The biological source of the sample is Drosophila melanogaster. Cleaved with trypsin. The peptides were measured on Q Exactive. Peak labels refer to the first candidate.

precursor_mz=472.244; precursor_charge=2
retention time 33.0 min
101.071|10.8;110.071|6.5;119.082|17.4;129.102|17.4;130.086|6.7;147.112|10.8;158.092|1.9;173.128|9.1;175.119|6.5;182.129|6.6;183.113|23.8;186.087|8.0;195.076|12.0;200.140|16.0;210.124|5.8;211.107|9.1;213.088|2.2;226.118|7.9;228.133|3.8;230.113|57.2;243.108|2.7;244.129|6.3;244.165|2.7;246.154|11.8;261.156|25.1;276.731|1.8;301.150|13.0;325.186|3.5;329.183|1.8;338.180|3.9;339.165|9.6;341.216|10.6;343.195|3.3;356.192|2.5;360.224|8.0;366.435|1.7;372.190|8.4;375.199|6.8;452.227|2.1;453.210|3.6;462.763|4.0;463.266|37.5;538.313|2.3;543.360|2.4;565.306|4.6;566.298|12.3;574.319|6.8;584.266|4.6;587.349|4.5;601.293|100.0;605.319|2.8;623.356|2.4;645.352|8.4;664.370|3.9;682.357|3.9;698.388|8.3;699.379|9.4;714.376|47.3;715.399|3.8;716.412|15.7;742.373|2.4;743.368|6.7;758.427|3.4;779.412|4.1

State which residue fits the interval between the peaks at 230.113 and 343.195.
A difference of 113.082 is observed; it matches leucine or isoleucine (L/I), residue mass 113.084.

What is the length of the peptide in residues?
The peptide is 8 residues long.

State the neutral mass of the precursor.
M = (m/z − 1.00728) × 2 = 942.473 Da.

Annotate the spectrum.
175.119 [y1]; 246.154 [y2]; 375.199 [y3]; 601.293 [y5]; 301.150 [y5 2+]; 714.376 [y6]; 230.113 [b2]; 343.195 [b3]; 158.092 [y1-NH3]; 584.266 [y5-NH3]; 213.088 [b2-NH3]; 325.186 [b3-H2O]; 101.071 [imm(Q)]

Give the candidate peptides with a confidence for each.
TQLPEEAR 98%

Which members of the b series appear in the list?
b2 and b3.

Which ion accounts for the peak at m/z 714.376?
The ion observed at m/z 714.376 is y6. It represents the last 6 residues (LPEEAR), charge 1+.

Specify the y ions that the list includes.
y1, y2, y3, y5 and y6.

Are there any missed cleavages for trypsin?
No site was missed.